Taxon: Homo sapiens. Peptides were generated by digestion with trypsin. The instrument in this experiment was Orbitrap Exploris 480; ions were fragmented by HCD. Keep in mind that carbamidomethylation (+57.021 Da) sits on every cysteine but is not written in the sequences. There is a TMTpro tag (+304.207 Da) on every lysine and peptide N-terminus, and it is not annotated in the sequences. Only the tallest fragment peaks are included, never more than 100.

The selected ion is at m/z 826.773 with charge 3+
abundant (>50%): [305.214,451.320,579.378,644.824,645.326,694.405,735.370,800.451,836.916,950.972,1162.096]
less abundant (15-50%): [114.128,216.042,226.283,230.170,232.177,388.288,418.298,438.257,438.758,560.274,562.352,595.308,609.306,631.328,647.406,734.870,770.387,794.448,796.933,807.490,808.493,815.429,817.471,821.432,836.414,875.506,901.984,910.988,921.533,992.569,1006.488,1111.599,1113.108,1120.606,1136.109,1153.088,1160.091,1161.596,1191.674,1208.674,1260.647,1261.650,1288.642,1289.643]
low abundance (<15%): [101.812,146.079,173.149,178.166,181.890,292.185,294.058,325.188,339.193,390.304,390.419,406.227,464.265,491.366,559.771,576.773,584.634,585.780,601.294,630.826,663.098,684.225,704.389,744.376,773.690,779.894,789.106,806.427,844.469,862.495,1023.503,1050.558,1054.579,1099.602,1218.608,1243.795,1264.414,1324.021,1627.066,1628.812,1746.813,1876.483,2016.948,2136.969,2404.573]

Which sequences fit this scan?
#1 IWRDY(+79.97)VAPTANLDQK (99%)

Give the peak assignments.
y3 694.41
y2 579.38
y1 451.32
b11²⁺ isotope 836.92
whole tag 305.21
b7²⁺ isotope 645.33
b7²⁺ 644.82
b7 isotope 1289.64
b11²⁺ 836.41
b6²⁺ 609.31
b1 418.30
b7 1288.64
y2-NH3 562.35
b10-H2O²⁺ 770.39
Imm-Y(ph) 216.04
y4 isotope 808.49
y5 921.53
y4 807.49
b9-H2O²⁺ 734.87
a7 1260.65
y6 992.57
b4²⁺ 438.26
b4 875.51
b5²⁺ 559.77
a1 390.30
y3-NH3²⁺ 339.19